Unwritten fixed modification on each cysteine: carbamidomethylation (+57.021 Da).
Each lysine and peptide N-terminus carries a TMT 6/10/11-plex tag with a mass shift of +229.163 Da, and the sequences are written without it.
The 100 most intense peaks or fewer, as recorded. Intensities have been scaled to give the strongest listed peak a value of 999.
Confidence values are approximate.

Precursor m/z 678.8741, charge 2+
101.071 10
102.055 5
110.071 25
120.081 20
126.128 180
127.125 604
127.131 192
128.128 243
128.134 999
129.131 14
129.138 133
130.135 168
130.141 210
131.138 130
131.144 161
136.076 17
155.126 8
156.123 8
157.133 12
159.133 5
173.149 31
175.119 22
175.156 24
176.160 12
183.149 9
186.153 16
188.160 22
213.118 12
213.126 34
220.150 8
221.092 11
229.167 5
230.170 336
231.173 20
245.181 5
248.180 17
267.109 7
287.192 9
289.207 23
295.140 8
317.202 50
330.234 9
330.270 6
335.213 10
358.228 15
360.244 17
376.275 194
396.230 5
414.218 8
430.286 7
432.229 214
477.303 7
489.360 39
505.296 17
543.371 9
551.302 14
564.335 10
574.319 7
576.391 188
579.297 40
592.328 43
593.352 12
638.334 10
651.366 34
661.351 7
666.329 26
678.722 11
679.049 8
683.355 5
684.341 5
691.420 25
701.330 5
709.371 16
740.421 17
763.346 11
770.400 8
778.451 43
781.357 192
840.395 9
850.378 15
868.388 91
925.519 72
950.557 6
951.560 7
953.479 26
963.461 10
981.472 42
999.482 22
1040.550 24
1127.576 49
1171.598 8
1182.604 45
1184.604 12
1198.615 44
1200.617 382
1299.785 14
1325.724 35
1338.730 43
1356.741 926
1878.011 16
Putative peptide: SDFSDSIK (0.99)
Modified residues: only the fixed ones | Theoretical neutral mass: 1355.7338 Da | Error: -0.1 ppm | Intensity explained: 81% | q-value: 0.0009 | Source protein: Transport and Golgi organization protein 1 homolog (MIA3, Q5JRA6) | Stretches of unproven order: none
Fragment annotation:
- 128.134: reporter ion
- 1356.741: precursor
- 127.125: reporter ion
- 230.170: whole tag
- 128.128: reporter ion
- 432.229: b2
- 130.141: reporter ion
- 376.275: y1
- 781.357: b5
- 127.131: reporter ion
- 576.391: y3
- 126.128: reporter ion
- 130.135: reporter ion
- 131.144: reporter ion
- 129.138: reporter ion
- 131.138: reporter ion
- 868.388: b6
- 925.519: y6
- 317.202: b1
- 778.451: y5
- 981.472: b7
- 579.297: b3
- 489.360: y2
- 953.479: a7
- 666.329: b4
- 691.420: y4
- 1040.550: y7
- 289.207: a1
- 231.173: whole tag M+1
- 120.081: imm(F)
- 850.378: b6-H2O
- 129.131: reporter ion
- 551.302: a3
- 763.346: b5-H2O
- 963.461: b7-H2O
- 638.334: a4
- 840.395: a6
- 414.218: b2-H2O

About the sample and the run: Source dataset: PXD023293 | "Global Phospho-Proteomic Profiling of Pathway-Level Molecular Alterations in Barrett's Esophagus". Sample: Homo sapiens. Protease: trypsin. These spectra were measured on Q Exactive HF-X. Fragments with a clear isotope pattern were recalculated as singly charged ions.